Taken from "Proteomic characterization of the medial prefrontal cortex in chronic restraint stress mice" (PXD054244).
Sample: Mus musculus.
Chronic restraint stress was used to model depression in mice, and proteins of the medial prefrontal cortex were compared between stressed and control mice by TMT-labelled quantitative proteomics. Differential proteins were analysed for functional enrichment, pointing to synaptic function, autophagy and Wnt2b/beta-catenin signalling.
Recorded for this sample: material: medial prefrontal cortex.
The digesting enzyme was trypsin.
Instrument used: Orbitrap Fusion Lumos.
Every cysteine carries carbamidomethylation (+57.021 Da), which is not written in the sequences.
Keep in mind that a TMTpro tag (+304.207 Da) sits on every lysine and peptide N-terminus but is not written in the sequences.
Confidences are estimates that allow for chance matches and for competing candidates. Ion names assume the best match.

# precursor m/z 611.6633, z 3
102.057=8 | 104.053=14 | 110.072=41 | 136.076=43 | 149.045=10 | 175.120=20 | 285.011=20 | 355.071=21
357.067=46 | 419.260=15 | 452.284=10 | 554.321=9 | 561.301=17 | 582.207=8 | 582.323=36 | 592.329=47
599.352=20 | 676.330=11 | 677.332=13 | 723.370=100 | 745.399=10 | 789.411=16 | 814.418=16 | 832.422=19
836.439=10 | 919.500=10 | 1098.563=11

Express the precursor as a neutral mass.
The value is 1831.968 Da, the product of (m/z − 1.00728) and 3.

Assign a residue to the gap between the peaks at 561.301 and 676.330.
Subtraction gives 115.029, which matches the residue mass of aspartate (D) (115.027).

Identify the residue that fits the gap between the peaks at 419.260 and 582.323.
Taking the difference yields 163.063, in agreement with tyrosine (Y), residue mass 163.063.

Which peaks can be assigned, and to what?
y1 +R: 175.12
y5: 561.30
y6 +D: 676.33
y7 +L: 789.41
b1 +N: 419.26
b2 +Y: 582.32
b4 +YS: 832.42
b4-H2O: 814.42
immonium Y: 136.08

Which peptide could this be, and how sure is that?
NYYSLVLDSALDR
Conf.: 99%

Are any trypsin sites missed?
Missed cleavages: none.

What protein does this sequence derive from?
Protocadherin alpha-10 (Pcdha10, Q91Y20), residues 404 to 416; it is shared, with other genes numbering 8.